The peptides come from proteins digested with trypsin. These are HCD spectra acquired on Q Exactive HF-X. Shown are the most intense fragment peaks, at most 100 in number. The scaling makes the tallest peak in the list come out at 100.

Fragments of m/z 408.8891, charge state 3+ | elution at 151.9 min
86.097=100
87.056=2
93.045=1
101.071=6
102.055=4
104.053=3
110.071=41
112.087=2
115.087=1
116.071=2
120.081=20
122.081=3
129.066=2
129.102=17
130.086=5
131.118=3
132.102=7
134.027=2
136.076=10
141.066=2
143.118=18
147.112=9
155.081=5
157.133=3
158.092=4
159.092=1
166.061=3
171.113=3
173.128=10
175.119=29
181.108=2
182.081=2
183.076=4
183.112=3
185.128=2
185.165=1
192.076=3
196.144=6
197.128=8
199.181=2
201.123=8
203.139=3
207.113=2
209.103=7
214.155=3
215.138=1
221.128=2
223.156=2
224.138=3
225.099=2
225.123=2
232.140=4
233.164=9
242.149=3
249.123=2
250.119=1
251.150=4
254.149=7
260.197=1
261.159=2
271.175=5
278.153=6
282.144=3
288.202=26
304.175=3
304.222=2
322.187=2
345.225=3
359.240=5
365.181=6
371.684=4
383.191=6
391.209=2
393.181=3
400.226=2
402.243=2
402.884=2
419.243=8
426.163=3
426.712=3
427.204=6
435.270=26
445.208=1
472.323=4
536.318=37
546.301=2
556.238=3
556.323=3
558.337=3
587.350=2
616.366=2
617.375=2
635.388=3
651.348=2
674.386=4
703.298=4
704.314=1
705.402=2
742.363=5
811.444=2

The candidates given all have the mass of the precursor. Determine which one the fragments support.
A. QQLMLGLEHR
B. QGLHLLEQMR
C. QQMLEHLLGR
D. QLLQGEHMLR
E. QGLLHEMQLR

The answer is D, QLLQGEHMLR. Tally of matched b and y ions: 1 for A, 1 for B, 4 for C, 6 for D and 2 for E.

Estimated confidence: 98%
Peak labels:
* 86.10 = imm(L/I)
* 101.07 = a(1)
* 102.06 = imm(E)
* 104.05 = imm(M)
* 110.07 = imm(H)
* 112.09 = imm(R-NH3)
* 158.09 = y(1)-NH3
* 175.12 = y(1)
* 214.16 = a(2)
* 224.14 = b(2)-H2O
* 225.12 = b(2)-NH3
* 242.15 = b(2)
* 271.18 = y(2)-NH3
* 288.20 = y(2)
* 371.68 = y(6)++
* 402.88 = parent-H2O+++
* 419.24 = y(3)
* 426.71 = y(7)-H2O++
* 427.20 = y(7)-NH3++
* 651.35 = b(6)-H2O
* 742.36 = y(6)